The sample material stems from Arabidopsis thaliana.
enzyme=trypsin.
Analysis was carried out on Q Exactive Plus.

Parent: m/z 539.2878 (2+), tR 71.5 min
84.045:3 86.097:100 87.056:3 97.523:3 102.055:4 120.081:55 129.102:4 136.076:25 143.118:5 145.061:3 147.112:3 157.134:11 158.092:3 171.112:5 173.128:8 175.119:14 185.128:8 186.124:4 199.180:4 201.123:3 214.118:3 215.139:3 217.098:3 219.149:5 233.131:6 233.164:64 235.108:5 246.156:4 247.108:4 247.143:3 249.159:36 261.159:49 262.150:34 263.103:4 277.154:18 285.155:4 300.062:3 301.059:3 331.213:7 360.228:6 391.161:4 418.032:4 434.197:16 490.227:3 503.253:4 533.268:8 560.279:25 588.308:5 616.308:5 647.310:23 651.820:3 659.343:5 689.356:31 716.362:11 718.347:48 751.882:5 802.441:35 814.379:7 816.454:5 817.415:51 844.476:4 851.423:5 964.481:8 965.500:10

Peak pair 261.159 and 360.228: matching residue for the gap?
Between the peaks lies a gap of 99.069, matching valine (V), for which the residue mass is 99.068.

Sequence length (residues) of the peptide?
It contains 10 residues.

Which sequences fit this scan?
{"LFVANVGDSR": "very high, 99%"}

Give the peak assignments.
175.12 [y1 +R], 262.15 [y2 +S], 434.20 [y4 +GD], 533.27 [y5 +V], 647.31 [y6 +N], 718.35 [y7 +A], 817.42 [y8 +V], 964.48 [y9 +F], 261.16 [b2 +LF], 360.23 [b3 +V], 158.09 [y1-NH3], 233.16 [a2], 143.12 [internal-VA-CO], 171.11 [internal-VA], 186.12 [internal-NV-CO], 214.12 [internal-NV], 219.15 [internal-FV-CO], 247.14 [internal-FV], 285.16 [internal-VAN], 86.10 [imm L/I], 87.06 [imm N], 120.08 [imm F]

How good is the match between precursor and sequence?
Calc. m/z 539.2880, error -0.4 ppm.

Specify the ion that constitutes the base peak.
The ion at m/z 86.097 is imm L/I, corresponding to the immonium ion of leucine or isoleucine.

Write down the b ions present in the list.
b2 and b3.

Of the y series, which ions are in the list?
y1, y2, y4, y5, y6, y7, y8 and y9.